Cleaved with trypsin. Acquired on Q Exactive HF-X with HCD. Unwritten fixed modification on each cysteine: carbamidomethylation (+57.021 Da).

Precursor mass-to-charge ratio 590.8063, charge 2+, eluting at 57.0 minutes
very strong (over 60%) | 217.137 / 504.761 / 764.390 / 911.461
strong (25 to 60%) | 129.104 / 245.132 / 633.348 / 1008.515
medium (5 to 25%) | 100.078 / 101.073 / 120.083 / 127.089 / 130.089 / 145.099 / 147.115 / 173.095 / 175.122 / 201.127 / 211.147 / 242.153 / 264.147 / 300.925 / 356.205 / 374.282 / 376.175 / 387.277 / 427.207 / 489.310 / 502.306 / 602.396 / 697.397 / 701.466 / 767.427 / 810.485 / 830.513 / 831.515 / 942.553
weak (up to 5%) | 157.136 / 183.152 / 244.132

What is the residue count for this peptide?
The peptide is 10 residues long.

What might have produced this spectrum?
{"ATPFMMDLVR": "firm, 99%"}

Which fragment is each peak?
120.08 -> imm(F); 145.10 -> a2; 173.10 -> b2; 175.12 -> y1; 217.14 -> PF-CO internal; 242.15 -> a3; 245.13 -> PF internal; 376.18 -> PFM internal; 387.28 -> y3; 502.31 -> y4; 504.76 -> y8 2+; 633.35 -> y5; 764.39 -> y6; 911.46 -> y7; 1008.52 -> y8

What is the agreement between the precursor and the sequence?
The expected m/z is 590.7963, making the error +16.9 ppm.

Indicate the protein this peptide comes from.
Hypoxanthine phosphoribosyltransferase (hpt, A0A1D2L0M0, Brochothrix thermosphacta), residues 44 to 53.

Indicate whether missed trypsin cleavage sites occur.
None.